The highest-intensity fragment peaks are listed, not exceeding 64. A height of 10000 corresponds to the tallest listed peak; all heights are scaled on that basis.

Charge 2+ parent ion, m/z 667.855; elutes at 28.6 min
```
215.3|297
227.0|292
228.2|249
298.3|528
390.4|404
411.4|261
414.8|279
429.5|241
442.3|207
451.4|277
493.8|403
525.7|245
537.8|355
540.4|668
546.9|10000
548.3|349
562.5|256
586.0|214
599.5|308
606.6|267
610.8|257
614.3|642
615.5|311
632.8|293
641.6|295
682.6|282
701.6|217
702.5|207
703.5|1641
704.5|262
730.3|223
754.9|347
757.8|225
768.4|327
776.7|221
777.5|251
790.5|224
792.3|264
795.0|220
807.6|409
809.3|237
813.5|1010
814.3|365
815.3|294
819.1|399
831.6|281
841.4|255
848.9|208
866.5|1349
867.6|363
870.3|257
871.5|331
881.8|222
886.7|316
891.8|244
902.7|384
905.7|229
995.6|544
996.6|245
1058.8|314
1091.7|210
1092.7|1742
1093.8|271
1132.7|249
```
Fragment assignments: 298.3: y2 +IR(+10.01) | 411.4: y3 +L | 540.4: y4 +E | 703.5: y5 +Y | 866.5: y6 +Y | 995.6: y7 +E | 1092.7: y8 +P | 546.9: y8(2+) | 614.3: b5-H2O | 777.5: b6-H2O | 1132.7: b9-H2O | 215.3: a2 | 615.5: b5-H2O isotope | 704.5: y5 isotope | 867.6: y6 isotope | 996.6: y7 isotope | 1093.8: y8 isotope
Matches:
* ELPEYYELIR(+10.01) (prob. 0.99)
Calculated monoisotopic mass: 1333.6793 Da; Backbone bonds with an ion: 7 of 9; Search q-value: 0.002; Protein: SWI/SNF-related matrix-associated actin-dependent regulator of chromatin subfamily A member 4 (Smarca4, Q3TKT4)

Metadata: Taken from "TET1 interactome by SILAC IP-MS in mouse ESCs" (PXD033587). The sample comes from Mus musculus. Experimental condition: material: embryonic stem cells; silac mix: empty vector IP (light) vs Tet1 FLAG IP (heavy). Enzyme used for proteolysis: trypsin. Spectra were recorded on LTQ Orbitrap Velos using CID fragmentation. Fragments were measured at unit resolution, so match them within 0.5 m/z.